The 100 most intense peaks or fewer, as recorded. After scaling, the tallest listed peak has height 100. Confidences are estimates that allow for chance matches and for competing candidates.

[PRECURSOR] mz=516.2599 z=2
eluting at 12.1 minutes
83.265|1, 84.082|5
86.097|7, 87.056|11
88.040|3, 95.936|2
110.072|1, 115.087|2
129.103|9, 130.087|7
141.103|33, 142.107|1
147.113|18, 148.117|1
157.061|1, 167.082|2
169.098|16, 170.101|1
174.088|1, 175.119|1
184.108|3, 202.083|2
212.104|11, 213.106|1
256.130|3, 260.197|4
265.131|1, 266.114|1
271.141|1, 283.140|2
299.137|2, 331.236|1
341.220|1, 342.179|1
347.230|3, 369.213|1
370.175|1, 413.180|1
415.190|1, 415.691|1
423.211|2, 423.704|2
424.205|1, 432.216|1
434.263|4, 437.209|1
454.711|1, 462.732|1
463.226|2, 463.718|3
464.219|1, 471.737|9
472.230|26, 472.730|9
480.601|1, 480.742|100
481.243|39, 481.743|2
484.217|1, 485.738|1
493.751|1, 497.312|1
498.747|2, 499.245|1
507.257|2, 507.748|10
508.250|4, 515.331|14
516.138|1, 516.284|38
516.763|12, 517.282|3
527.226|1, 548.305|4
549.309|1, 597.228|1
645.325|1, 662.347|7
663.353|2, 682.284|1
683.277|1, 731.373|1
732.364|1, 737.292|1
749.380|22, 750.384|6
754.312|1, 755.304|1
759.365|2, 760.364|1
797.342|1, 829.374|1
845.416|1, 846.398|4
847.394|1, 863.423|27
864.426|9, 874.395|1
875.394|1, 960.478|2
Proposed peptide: APNSNNSSIK - 99%
Molecular formula: C41H70N14O17; Theoretical neutral mass: 1030.5043 Da; Error: +0.9 ppm; Cleavages seen: 9 of 9; Protein match: Mitochondrial inner membrane protein OXA1L (Oxa1l, Q8BGA9); Position in protein: 412-421; Species: Mus musculus; Neutral mass: 1030.505 Da; Residues the ladder does not order: none
Peak identities: 84.082 Imm-K-NH3 | 86.097 Imm-L/I | 87.056 Imm-N | 129.103 y1-H2O | 130.087 y1-NH3 | 141.103 a2 | 142.107 a2 13C | 147.113 y1 | 148.117 y1 13C | 169.098 b2 | 170.101 b2 13C | 174.088 int(NS-CO) | 184.108 int(PN-CO) | 202.083 int(NS) | 212.104 int(PN) | 213.106 int(PN) 13C | 260.197 y2 | 265.131 b3-H2O | 266.114 b3-NH3 | 283.140 b3 | 299.137 int(PNS) | 342.179 a4 | 347.230 y3 | 370.175 b4 | 413.180 int(PNSN) | 423.211 y8-H2O(2+) | 423.704 y8-NH3(2+) | 424.205 y8-NH3(2+) 13C | 432.216 y8(2+) | 434.263 y4 | 471.737 y9-H2O(2+) | 472.230 y9-NH3(2+) | 472.730 y9-NH3(2+) 13C | 480.742 y9(2+) | 481.243 y9(2+) 13C | 481.743 y9(2+) 13C2 | 484.217 b5 | 507.257 p-H2O(2+) | 507.748 p-NH3(2+) | 508.250 p-NH3(2+) 13C | 548.305 y5 | 549.309 y5 13C | 645.325 y6-NH3 | 662.347 y6 | 663.353 y6 13C | 731.373 y7-H2O | 749.380 y7 | 750.384 y7 13C | 754.312 b8-H2O | 755.304 b8-NH3 | 845.416 y8-H2O | 846.398 y8-NH3 | 863.423 y8 | 864.426 y8 13C | 960.478 y9

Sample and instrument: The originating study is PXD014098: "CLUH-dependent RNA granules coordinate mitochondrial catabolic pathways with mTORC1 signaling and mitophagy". The specimen is from Mus musculus. The sample: material: primary hepatocytes; genotype: liver-specific Cluh knockout. Peptides were generated by digestion with trypsin. Fragmentation was carried out by HCD, with Q Exactive as the instrument.